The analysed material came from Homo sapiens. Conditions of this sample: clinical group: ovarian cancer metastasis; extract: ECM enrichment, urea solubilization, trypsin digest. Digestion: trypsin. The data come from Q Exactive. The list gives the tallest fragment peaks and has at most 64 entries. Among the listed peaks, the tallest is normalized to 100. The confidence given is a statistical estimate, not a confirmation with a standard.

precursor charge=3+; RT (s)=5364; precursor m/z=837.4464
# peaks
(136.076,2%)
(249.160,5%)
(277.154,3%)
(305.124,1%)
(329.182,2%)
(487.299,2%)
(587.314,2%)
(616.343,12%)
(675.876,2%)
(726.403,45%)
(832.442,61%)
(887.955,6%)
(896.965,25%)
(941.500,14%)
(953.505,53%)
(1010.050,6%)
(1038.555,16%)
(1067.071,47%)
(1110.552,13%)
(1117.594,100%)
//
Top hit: YLTGGLIEPDTPGRVPLDEALQR, high
Mods: none
Calculated mass: 2509.3177 Da
Mass error: -0.1 ppm
Cleavages seen: 12 of 22
Taxon: Homo sapiens
Observed mass: 2509.317 Da
Termini: one end was not made by the enzyme
Residues whose order the peaks leave open: Y1-L2, P9-D10, P12-V15, P16-D18, A20-R23
Peak assignments: y_21(2+) (1117.594), y_15(2+) (832.442), y_17(2+) (953.505), y_20(2+) (1067.071), y_13(2+) (726.403), y_16(2+) (896.965), y_19(2+) (1038.555), y_8 (941.500), y_5 (616.343), y_18(2+) (1010.050), y_16-H2O(2+) (887.955), a_2 (249.160), b_2 (277.154), imm Y (136.076), y_12(2+) (675.876), int(LTGG) (329.182), y_4 (487.299), b_6-H2O (587.314)